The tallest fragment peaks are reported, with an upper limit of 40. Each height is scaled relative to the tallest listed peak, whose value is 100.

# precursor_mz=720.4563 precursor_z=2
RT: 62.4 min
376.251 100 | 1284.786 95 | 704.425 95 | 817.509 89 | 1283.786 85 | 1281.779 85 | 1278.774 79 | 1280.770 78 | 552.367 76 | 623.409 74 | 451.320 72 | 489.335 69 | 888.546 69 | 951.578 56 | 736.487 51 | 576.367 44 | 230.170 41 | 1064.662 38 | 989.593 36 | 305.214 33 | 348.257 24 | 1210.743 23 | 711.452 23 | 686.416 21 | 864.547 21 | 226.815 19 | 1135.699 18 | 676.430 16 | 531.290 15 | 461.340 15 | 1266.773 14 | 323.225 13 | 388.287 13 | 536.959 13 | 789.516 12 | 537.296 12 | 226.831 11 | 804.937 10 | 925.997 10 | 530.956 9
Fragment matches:
451.320: y1
552.367: y2
623.409: y3
736.487: y4
864.547: y5
951.578: y6
1064.662: y7
376.251: b1
489.335: b2
576.367: b3
704.425: b4
817.509: b5
888.546: b6
989.593: b7
686.416: b4-H2O
348.257: a1
461.340: a2
676.430: a4
789.516: a5
711.452: parent-H2O^2
305.214: cleaved tag
Putative peptide: [TMTpro]-ALSQLATK[TMTpro] - 0.99
Modified residues: a TMTpro tag on the N-terminus and a TMTpro tag on K8
Chemical formula: C52[13C]14H116N12[15N]4O18
Calculated mass: 1438.9005 Da
Precursor mass error: -1.7 ppm
Bonds covered: 7 of 7
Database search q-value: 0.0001
Observed mass: 1438.898 Da
Stretches of unproven order: none

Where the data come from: The sample under study is from Bdellovibrio bacteriovorus HD100. The study measures the proteome of the predatory bacterium Bdellovibrio bacteriovorus HD100 across its whole predatory life cycle on Escherichia coli K-12 MG1655 prey, sampling from 15 min to 7 h after mixing, plus attack-phase predator and prey-only controls. Each biological replicate (five in total) was TMTpro 18-plex labelled with a pooled reference, then fractionated at high pH before LC-MS/MS. Sample conditions: strain: HD100 and K-12 MG1655; material: cell pellet; genotype: wild type; medium: Ca/HEPES buffer. Digestion enzyme: trypsin. The instrument was Orbitrap Fusion Lumos.